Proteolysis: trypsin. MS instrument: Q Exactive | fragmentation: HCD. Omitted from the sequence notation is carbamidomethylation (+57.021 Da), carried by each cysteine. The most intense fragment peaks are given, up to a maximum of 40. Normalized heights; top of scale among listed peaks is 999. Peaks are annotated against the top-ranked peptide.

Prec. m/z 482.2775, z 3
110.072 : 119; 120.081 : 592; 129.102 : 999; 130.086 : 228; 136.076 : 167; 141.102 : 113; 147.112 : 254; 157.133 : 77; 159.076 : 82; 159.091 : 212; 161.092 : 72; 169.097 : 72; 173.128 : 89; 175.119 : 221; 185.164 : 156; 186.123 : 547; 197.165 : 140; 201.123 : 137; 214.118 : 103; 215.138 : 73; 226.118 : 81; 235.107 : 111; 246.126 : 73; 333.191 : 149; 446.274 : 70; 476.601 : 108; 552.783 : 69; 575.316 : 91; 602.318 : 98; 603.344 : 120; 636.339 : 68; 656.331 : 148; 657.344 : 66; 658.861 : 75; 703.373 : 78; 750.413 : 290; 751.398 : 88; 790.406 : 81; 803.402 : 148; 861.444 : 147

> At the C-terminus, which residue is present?
Lysine, symbol K.

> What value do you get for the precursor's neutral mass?
1443.811 Da, i.e. (m/z − 1.00728) × 3.

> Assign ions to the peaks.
{"147.112": "y1 +K", "333.191": "y2 +W", "446.274": "y3 +L", "575.316": "y4 +E", "703.373": "y5 +Q", "790.406": "y6 +S", "861.444": "y7 +A", "552.783": "y9++ +DK", "602.318": "y10++ +V", "658.861": "y11++ +I", "129.102": "y1-H2O", "130.086": "y1-NH3", "476.601": "parent-NH3+++", "159.091": "imm(W)"}

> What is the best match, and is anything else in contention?
KIVDKASQELWK
Match confidence: confident, 99%

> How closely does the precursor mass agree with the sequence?
The m/z calculates to 482.2768, so the error is +1.5 ppm.

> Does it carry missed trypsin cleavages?
2 altogether: after K1 and K5.